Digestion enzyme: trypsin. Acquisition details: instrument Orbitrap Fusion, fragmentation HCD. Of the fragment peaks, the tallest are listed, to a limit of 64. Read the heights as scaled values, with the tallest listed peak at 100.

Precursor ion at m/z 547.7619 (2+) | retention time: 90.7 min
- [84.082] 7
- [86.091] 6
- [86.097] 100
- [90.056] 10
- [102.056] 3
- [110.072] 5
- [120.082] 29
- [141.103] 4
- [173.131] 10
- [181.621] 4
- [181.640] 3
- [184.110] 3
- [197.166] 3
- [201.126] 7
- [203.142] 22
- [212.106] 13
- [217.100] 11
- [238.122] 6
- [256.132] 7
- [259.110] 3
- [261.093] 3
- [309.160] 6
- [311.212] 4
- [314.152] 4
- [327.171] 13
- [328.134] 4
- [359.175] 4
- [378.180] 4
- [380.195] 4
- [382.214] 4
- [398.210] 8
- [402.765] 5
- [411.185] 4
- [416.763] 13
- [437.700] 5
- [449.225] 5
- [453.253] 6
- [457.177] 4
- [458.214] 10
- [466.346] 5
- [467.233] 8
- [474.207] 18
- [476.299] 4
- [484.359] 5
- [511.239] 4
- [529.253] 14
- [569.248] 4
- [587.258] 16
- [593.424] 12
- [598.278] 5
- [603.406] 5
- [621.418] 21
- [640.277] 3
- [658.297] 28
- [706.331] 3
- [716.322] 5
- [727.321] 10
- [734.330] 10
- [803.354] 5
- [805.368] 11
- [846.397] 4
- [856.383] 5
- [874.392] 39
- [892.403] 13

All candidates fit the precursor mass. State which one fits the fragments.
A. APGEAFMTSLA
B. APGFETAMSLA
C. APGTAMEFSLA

Choose C, APGTAMEFSLA. Matched b and y ions per candidate: 4 for A, 4 for B and 8 for C.

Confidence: very high
Peak identities:
86.097 immonium L/I
874.392 b9-H2O
120.082 immonium F
658.297 b7
203.142 y2
587.258 int(PGTAME)
529.253 b6
892.403 b9
327.171 b4
805.368 b8
90.056 y1
173.131 int(SL-CO)
458.214 int(PGTAM)
398.210 b5
201.126 int(SL)
256.132 int(PGT)
309.160 b4-H2O
238.122 int(PGT-H2O)
380.195 b5-H2O
141.103 a2
511.239 b6-H2O
102.056 immonium E
261.093 int(ME)